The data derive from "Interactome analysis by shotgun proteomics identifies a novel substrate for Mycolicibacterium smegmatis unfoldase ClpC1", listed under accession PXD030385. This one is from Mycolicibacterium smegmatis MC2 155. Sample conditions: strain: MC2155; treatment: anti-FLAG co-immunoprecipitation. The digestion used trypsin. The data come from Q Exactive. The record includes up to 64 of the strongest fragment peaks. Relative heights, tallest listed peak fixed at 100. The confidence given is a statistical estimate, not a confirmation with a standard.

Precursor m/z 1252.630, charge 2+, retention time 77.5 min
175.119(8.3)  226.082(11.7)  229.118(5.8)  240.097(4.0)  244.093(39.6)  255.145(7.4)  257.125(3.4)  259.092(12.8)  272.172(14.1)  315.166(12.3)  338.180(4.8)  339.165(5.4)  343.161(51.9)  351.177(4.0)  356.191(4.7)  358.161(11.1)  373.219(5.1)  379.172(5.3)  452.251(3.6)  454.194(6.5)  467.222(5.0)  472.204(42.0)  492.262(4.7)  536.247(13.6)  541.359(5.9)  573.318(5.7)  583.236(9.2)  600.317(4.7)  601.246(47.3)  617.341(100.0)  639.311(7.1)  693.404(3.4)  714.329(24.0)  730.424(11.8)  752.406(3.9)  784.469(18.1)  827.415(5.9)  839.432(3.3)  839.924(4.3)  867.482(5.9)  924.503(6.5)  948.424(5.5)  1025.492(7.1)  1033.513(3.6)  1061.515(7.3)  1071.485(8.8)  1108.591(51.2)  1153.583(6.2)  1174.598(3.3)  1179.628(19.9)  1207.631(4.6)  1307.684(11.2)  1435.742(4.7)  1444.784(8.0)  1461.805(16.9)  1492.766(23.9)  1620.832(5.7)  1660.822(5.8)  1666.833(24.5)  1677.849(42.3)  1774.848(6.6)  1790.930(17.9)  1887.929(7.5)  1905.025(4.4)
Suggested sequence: (+27.99)-SQVEEIIGQGQQAPSGHIPFTPR (confidence 0.90)
PTMs: formylation on the N-terminus
Formula: C109H170N32O36
Monoisotopic mass: 2503.2456 Da
Explained intensity: 77%
Cleavages seen: 19 of 22
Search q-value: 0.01
Source protein: ATP-dependent Clp protease ATP-binding subunit ClpC1 (clpC1, A0R574)
Residues: 61-83
Protein's organism: Mycolicibacterium smegmatis
Precursor neutral mass: 2503.245 Da
Ion assignments: 175.119 = y1, 226.082 = b2-18, 229.118 = int(VE), 244.093 = b2, 255.145 = y2-17, 257.125 = int(QQ), 259.092 = int(EE), 272.172 = y2, 315.166 = a3, 343.161 = b3, 356.191 = y3-17, 358.161 = int(VEE), 373.219 = y3, 379.172 = int(PSGH), 454.194 = b4-18, 472.204 = b4, 583.236 = b5-18, 600.317 = y5-17, 601.246 = b5, 617.341 = y5, 714.329 = b6, 730.424 = y6, 827.415 = b7, 839.432 = y16^2, 867.482 = y7, 924.503 = y8, 1108.591 = y10, 1179.628 = y11, 1307.684 = y12, 1435.742 = y13, 1492.766 = y14, 1620.832 = y15, 1660.822 = y16-17, 1677.849 = y16, 1774.848 = b17, 1790.930 = y17, 1887.929 = b18